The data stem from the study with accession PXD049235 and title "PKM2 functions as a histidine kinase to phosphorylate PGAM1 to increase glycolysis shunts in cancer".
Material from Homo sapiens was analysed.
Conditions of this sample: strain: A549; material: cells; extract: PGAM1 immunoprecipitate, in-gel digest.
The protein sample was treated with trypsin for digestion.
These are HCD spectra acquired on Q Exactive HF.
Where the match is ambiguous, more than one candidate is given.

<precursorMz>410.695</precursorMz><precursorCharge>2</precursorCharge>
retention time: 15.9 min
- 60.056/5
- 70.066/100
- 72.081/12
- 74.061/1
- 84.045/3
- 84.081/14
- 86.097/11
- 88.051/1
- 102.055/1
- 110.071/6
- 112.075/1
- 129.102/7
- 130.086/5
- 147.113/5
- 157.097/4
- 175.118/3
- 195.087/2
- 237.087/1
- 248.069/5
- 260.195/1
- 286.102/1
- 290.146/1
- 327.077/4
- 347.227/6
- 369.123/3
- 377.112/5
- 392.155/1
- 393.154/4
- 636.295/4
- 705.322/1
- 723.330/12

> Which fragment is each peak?
y1+ +K = 147.11, y2+ +L = 260.20, y3+ +S = 347.23, y5+ +C[Carbamidomethyl]E = 636.30, y6+ +S = 723.33, y1-H2O+ = 129.10, y1-NH3+ = 130.09, y6-H2O+ = 705.32, a2+ = 157.10, internal-SC[Carbamidomethyl] = 248.07, internal-SC[Carbamidomethyl]E = 377.11, Imm-P = 70.07, Imm-E-H2O = 84.05, Imm-K-NH3 = 84.08, Imm-L/I = 86.10, Imm-E = 102.06

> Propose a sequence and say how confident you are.
- PSC[Carbamidomethyl]ESLK, firm

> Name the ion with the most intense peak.
The peak at m/z 70.066 belongs to Imm-P, i.e. the immonium ion of proline.